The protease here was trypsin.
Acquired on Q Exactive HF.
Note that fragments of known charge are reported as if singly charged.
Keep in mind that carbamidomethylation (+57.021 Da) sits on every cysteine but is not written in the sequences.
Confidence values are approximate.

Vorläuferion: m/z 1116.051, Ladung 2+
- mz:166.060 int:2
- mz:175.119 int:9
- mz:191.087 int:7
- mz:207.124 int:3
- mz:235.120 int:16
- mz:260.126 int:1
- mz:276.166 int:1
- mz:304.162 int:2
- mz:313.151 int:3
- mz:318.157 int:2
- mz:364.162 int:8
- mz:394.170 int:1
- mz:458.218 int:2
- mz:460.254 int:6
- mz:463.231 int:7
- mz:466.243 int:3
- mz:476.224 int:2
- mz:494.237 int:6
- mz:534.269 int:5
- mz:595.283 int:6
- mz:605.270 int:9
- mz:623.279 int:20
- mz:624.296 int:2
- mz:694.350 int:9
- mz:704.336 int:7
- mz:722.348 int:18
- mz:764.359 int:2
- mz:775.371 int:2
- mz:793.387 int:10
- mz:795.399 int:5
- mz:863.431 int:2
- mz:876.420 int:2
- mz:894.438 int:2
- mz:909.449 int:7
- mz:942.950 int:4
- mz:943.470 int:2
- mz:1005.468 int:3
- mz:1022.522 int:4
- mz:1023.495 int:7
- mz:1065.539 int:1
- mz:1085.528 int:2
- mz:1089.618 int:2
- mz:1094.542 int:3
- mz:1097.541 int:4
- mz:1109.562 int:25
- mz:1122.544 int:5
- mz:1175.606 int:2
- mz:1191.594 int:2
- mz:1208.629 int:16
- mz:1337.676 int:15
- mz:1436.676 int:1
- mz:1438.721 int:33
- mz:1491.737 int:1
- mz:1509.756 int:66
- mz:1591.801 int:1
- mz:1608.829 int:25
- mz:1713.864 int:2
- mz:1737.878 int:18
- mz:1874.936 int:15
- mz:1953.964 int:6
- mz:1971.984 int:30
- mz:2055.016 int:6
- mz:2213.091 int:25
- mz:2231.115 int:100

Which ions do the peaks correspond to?
y1 (175.119), y2 (304.162), y4 (460.254), y6 (694.350), y7 (795.399), y8 (909.449), y9 (1022.522), y10 (1109.562), y11 (1208.629), y12 (1337.676), y13 (1438.721), y14 (1509.756), y15 (1608.829), y16 (1737.878), y17 (1874.936), y18 (1971.984), y20++ (1065.539), b3 (260.126), b5 (494.237), b6 (623.279), b7 (722.348), b8 (793.387), b9 (894.438), b11 (1122.544), y11-NH3 (1191.594), y14-H2O (1491.737), y15-NH3 (1591.801), y18-H2O (1953.964), y19-H2O (2055.016), b5-H2O (476.224), b6-H2O (605.270), b7-H2O (704.336), b8-H2O (775.371), b9-H2O (876.420), b10-H2O (1005.468), a5 (466.243), a6 (595.283), PH-CO internal (207.124), PH internal (235.120), PHE internal (364.162), PHEV internal (463.231), PHEVA internal (534.269)

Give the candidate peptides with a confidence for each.
TGTPHEVATEVSLNTAYGVER
Confidence: 99%
Close rivals: n/a

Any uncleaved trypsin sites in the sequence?
No missed sites.

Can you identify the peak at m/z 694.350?
The peak at m/z 694.350 is assigned to y6, which represents the last 6 residues (AYGVER), charge 1+.

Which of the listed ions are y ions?
y1, y2, y4, y6, y7, y8, y9, y10, y11, y12, y13, y14, y15, y16, y17, y18 and y20.

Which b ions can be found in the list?
b3, b5, b6, b7, b8, b9 and b11.